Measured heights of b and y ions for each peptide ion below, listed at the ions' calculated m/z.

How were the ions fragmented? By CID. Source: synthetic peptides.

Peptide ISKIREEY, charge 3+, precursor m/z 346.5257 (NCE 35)
165.113 : 2% [b3++]
182.081 : 3% [y1+]
201.123 : 1% [b2+]
329.218 : 1% [b3+]
364.227 : 1% [b6++]
419.227 : 7% [y6++]
428.748 : 9% [b7++]
440.166 : 2% [y3+]
462.743 : 100% [y7++]

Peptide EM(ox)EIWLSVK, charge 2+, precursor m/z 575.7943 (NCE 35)
246.181 : 3% [y2+]
277.085 : 2% [b2+]
333.213 : 27% [y3+]
437.755 : 2% [y7++]
446.297 : 40% [y4+]
511.273 : 1% [y8++]
519.212 : 2% [b4+]
632.377 : 100% [y5+]
745.461 : 10% [y6+]
818.375 : 2% [b6+]
874.503 : 14% [y7+]

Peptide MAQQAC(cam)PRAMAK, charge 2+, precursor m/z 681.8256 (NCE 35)
203.085 : 1% [b2+]
218.150 : 4% [y2+]
331.143 : 10% [b3+]
349.190 : 4% [y3+]
420.228 : 4% [y4+]
459.202 : 7% [b4+]
472.215 : 2% [b8++]
507.734 : 14% [b9++]
516.758 : 8% [y9++]
530.239 : 13% [b5+]
573.254 : 18% [b10++]
576.329 : 5% [y5+]
580.787 : 32% [y10++]
608.773 : 6% [b11++]
616.305 : 20% [y11++]
673.381 : 100% [y6+]
690.270 : 3% [b6+]
833.412 : 55% [y7+]
904.449 : 52% [y8+]
943.424 : 7% [b8+]
1014.461 : 10% [b9+]
1032.508 : 31% [y9+]
1145.501 : 17% [b10+]
1160.566 : 5% [y10+]
1216.538 : 21% [b11+]
1231.603 : 1% [y11+]

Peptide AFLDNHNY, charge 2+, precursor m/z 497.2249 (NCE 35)
182.081 : 21% [y1+]
219.113 : 16% [b2+]
332.197 : 13% [b3+]
349.666 : 2% [b6++]
388.172 : 10% [y6++]
406.688 : 100% [b7++]
433.183 : 2% [y3+]
447.224 : 8% [b4+]
461.706 : 5% [y7++]
547.226 : 5% [y4+]
561.267 : 1% [b5+]
662.253 : 21% [y5+]
698.326 : 2% [b6+]
775.337 : 40% [y6+]
812.369 : 8% [b7+]

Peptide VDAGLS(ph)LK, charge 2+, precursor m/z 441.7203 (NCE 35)
147.113 : 5% [y1+]
215.103 : 58% [b2+]
260.197 : 5% [y2+]
270.643 : 4% [y4++]
286.140 : 15% [b3+]
299.154 : 2% [y5++]
334.673 : 7% [y6++]
343.161 : 8% [b4+]
392.186 : 39% [y7++]
427.195 : 32% [y3+]
456.245 : 8% [b5+]
540.279 : 9% [y4+]
597.301 : 29% [y5+]
623.244 : 5% [b6+]
668.338 : 100% [y6+]
736.328 : 3% [b7+]
783.365 : 19% [y7+]

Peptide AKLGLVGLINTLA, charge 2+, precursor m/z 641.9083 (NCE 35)
200.139 : 6% [b2+]
203.139 : 4% [y2+]
304.187 : 3% [y3+]
313.223 : 3% [b3+]
370.245 : 3% [b4+]
418.230 : 13% [y4+]
483.329 : 26% [b5+]
490.319 : 1% [b10++]
531.314 : 31% [y5+]
540.842 : 57% [b11++]
582.397 : 63% [b6+]
597.384 : 100% [b12++]
606.390 : 20% [y12++]
701.419 : 24% [y7+]
752.503 : 37% [b8+]
800.488 : 17% [y8+]
865.587 : 54% [b9+]
913.572 : 3% [y9+]
970.593 : 4% [y10+]
979.630 : 16% [b10+]
1080.678 : 44% [b11+]
1083.677 : 18% [y11+]

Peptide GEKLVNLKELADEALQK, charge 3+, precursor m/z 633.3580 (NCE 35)
187.071 : 1% [b2+]
275.171 : 4% [y2+]
294.671 : 1% [y5++]
315.166 : 4% [b3+]
377.727 : 1% [b7++]
387.703 : 1% [y7++]
388.255 : 6% [y3+]
428.250 : 11% [b4+]
441.774 : 11% [b8++]
444.245 : 3% [y8++]
459.293 : 13% [y4+]
506.295 : 16% [b9++]
508.767 : 1% [y9++]
527.319 : 36% [b5+]
562.837 : 50% [b10++]
572.814 : 3% [y10++]
588.335 : 18% [y5+]
598.356 : 51% [b11++]
641.362 : 10% [b6+]
655.869 : 8% [b12++]
686.378 : 19% [y12++]
703.362 : 57% [y6+]
720.391 : 9% [b13++]
735.912 : 11% [y13++]
754.446 : 4% [b7+]
755.909 : 12% [b14++]
774.399 : 100% [y7+]
792.454 : 8% [y14++]
812.451 : 10% [b15++]
856.501 : 12% [y15++]
876.481 : 32% [b16++]
882.541 : 8% [b8+]
887.483 : 25% [y8+]
1011.583 : 5% [b9+]
1016.526 : 13% [y9+]

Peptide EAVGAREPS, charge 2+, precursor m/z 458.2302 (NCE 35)
201.087 : 14% [b2+]
203.103 : 33% [y2+]
300.155 : 15% [b3+]
308.656 : 20% [y6++]
332.145 : 7% [y3+]
357.177 : 5% [b4+]
358.190 : 75% [y7++]
393.709 : 14% [y8++]
405.709 : 4% [b8++]
428.214 : 9% [b5+]
488.246 : 90% [y4+]
559.283 : 24% [y5+]
584.315 : 4% [b6+]
616.305 : 100% [y6+]
713.358 : 11% [b7+]
715.373 : 17% [y7+]